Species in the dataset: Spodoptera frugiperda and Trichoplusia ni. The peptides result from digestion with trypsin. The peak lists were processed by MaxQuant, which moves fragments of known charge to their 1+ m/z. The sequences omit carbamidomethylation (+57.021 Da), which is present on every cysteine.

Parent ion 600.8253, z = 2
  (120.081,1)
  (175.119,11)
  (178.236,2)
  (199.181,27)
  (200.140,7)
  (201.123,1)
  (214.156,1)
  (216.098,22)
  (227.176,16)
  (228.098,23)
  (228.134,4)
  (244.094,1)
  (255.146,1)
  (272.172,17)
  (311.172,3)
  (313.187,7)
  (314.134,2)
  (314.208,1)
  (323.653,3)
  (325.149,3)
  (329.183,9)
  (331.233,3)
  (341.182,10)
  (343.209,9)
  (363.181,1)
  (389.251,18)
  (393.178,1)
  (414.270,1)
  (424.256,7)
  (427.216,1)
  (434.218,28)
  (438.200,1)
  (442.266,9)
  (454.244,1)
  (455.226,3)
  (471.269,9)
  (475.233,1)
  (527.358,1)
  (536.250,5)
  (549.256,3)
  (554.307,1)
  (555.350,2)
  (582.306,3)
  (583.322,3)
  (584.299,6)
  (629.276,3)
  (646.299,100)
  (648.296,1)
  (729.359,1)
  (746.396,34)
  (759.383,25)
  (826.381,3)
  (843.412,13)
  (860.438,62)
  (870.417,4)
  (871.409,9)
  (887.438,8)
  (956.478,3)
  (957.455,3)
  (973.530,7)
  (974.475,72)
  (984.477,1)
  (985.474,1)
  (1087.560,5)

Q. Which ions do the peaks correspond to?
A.
175.119	y(1)
363.181	y(3)
434.218	y(4)
646.299	y(6)
323.653	y(6)++
759.383	y(7)
887.438	y(8)
974.475	y(9)
1087.560	y(10)
227.176	b(2)
314.208	b(3)
442.266	b(4)
555.350	b(5)
629.276	y(6)-NH3
870.417	y(8)-NH3
957.455	y(9)-NH3
424.256	b(4)-H2O
199.181	a(2)
414.270	a(4)
527.358	a(5)
201.123	int LS
216.098	int SQ
244.094	int DAG
311.172	int LSQ-H2O
329.183	int LSQ

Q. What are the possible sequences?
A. LLSQIPDAGMR
Chance of being right: 99%
Competing matches: none

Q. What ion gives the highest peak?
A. m/z 646.299 is y(6): the last 6 residues (PDAGMR), charge 1+.

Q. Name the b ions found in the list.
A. b2, b3, b4 and b5.